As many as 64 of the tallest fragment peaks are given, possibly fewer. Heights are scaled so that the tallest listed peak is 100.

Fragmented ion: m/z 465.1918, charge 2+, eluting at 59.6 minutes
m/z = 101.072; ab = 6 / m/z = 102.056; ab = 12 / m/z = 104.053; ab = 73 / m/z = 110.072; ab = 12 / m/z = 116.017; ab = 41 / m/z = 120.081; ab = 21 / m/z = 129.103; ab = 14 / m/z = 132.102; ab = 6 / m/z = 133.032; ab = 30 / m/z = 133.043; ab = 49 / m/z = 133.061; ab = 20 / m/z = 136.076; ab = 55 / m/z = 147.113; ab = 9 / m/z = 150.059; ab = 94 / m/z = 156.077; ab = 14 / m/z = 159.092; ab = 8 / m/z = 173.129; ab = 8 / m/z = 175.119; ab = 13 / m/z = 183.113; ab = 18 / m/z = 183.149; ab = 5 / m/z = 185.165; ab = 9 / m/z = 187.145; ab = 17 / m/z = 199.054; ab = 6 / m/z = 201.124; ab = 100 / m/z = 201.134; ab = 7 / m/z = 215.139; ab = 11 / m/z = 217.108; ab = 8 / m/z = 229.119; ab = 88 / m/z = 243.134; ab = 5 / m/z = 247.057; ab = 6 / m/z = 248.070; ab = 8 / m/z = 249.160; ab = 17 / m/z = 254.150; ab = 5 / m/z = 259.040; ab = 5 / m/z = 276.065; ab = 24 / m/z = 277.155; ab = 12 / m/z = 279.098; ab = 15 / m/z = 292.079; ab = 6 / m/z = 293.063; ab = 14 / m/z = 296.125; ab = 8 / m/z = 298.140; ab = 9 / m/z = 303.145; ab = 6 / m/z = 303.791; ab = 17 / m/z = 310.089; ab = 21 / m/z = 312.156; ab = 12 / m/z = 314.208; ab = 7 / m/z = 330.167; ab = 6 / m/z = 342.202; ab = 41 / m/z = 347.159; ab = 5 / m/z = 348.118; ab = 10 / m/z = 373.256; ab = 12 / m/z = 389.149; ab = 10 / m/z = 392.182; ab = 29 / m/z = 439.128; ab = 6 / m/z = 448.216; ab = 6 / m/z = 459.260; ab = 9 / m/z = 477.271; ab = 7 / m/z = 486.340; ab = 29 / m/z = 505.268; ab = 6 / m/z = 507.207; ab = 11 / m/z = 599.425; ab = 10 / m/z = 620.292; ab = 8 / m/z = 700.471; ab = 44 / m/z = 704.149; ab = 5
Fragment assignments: 150.059 (y1 +M), 310.089 (y2 +C[+57.0215]), 229.119 (b2 +ID), 342.202 (b3 +L), 505.268 (b4 +Y), 620.292 (b5 +D), 292.079 (y2-H2O), 201.124 (a2), 314.208 (a3), 477.271 (a4), 248.070 (int DC[+57.0215]-CO), 249.160 (int LY-CO), 276.065 (int DC[+57.0215]), 277.155 (int LY), 279.098 (int YD), 392.182 (int DLY), 439.128 (int YDC[+57.0215]), 507.207 (int DLYD), 104.053 (Imm-M), 133.043 (Imm-C(cam)), 136.076 (Imm-Y)
Interpretation: IDLYDC[+57.0215]M
Confidence in the match: fairly high, 95%
Could also be: n/a
Chemical formula: C39H60N8O14S2; Theoretical neutral mass: 928.3670 Da; Matched intensity: 56%; Bonds covered: 5 of 6; From protein: Uncharacterized protein LOC116303925 (LOC116303925, A0A6P8IT01); Observed mass: 928.369 Da; Peptide ends: one end was not made by the enzyme

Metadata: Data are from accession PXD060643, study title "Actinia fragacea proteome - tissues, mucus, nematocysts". The biological material was derived from Actinia fragacea. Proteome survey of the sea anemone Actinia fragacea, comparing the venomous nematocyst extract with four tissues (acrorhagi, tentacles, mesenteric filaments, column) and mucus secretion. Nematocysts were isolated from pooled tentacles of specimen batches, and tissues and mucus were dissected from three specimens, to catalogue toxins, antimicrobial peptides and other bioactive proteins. Conditions of this sample: extract: SDT buffer protein extract, trypsin digest. The enzyme used for digestion was trypsin. MS2 spectra: HCD, acquired on Q Exactive HF.